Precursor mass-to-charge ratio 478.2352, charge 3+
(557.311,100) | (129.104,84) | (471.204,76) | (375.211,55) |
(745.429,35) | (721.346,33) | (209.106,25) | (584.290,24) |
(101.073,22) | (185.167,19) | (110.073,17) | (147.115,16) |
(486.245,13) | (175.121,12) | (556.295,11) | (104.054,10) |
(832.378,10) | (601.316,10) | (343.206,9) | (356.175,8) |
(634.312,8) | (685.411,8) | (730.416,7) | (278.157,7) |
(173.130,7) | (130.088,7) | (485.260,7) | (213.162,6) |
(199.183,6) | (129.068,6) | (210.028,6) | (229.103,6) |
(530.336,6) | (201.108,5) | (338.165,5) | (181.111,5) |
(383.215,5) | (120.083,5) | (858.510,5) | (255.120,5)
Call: HAFDLQSMQPMK - 0.99
PTMs: none; Precursor mass error: +13.9 ppm; Matched intensity: 64%; Measured neutral mass: 1431.684 Da; Residues the ladder does not order: H1-A2, M8-Q9
Peak assignments:
(557.311,100) "?" | (129.104,84) "y1-H2O" | (471.204,76) "b4" | (375.211,55) "y3" |
(745.429,35) "?" | (721.346,33) "y6" | (209.106,25) "b2" | (584.290,24) "b5" |
(101.073,22) "immonium Q" | (185.167,19) "?" | (110.073,17) "immonium H" | (147.115,16) "y1" |
(486.245,13) "y4-NH3" | (175.121,12) "?" | (556.295,11) "a5" | (104.054,10) "immonium M" |
(832.378,10) "y7-NH3" | (601.316,10) "?" | (343.206,9) "?" | (356.175,8) "b3" |
(634.312,8) "y5" | (685.411,8) "?" | (730.416,7) "?" | (278.157,7) "y2" |
(173.130,7) "?" | (130.088,7) "y1-NH3" | (485.260,7) "y4-H2O" | (213.162,6) "?" |
(199.183,6) "?" | (129.068,6) "?" | (210.028,6) "?" | (229.103,6) "internal-PM" |
(530.336,6) "?" | (201.108,5) "internal-PM-CO" | (338.165,5) "b3-H2O" | (181.111,5) "a2" |
(383.215,5) "?" | (120.083,5) "immonium F" | (858.510,5) "?" | (255.120,5) "?"

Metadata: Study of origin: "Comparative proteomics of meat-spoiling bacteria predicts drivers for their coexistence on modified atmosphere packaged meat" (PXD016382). Sample details: material: bacterial cells; medium: meat simulation medium; time: exponential growth phase. Enzymatic digestion was performed using trypsin. Fragmentation: HCD; instrument: Q Exactive HF-X.